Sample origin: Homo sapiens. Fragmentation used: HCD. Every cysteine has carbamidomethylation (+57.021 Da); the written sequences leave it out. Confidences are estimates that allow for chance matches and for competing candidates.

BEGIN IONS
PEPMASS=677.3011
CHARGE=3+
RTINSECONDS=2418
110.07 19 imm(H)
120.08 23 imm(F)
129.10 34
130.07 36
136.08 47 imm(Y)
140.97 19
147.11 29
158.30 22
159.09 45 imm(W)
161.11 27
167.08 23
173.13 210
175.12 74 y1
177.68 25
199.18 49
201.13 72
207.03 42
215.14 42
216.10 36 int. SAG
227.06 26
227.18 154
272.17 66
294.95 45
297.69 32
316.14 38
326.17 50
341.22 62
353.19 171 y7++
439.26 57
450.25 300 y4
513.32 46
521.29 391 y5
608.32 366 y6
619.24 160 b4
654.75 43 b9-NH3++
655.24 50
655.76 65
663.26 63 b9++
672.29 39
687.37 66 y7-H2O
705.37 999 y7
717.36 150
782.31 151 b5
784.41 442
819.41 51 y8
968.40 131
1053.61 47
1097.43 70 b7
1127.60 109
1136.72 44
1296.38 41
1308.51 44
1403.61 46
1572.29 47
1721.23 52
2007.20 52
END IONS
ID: [Carbamyl]-N[Deamidated]WHHYWENNPSAGAFR
Confidence: 99%
Molecular formula: C92H116N28O26
Calculated monoisotopic mass: 2028.8616 Da
Precursor mass error: +9.8 ppm
From protein: CMP-N-acetylneuraminate-beta-galactosamide-alpha-2,3-sialyltransferase 1 (ST3GAL1, Q11201)
Protein positions: 296-311
Organism: Homo sapiens